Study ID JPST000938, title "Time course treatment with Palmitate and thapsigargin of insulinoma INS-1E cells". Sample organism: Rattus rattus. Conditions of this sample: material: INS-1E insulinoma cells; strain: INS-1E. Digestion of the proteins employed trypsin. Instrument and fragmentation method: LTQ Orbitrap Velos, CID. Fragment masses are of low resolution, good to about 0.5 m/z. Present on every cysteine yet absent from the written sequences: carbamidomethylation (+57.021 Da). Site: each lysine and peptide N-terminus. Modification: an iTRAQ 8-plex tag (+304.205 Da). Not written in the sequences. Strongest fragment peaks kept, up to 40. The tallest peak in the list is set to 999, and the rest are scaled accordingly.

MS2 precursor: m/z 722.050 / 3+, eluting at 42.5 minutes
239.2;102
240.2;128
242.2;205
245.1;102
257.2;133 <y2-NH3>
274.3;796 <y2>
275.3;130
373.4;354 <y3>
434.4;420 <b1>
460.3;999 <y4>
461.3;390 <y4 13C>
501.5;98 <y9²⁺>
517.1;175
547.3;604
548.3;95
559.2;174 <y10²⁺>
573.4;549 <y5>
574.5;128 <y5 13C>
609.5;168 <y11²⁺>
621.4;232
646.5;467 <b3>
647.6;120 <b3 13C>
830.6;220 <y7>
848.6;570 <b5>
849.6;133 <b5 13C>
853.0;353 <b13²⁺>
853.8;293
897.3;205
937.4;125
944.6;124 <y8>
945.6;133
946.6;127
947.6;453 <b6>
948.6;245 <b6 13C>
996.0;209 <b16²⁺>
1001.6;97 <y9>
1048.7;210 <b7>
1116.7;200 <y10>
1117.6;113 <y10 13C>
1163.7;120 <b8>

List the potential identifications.
EIVSDVTDGNEQLSVVR (secure)

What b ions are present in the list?
b1, b3, b5, b6, b7, b8, b13 and b16.

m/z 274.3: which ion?
m/z: 274.3 | Ion: y2 | Description: the last 2 residues (VR), charge 1+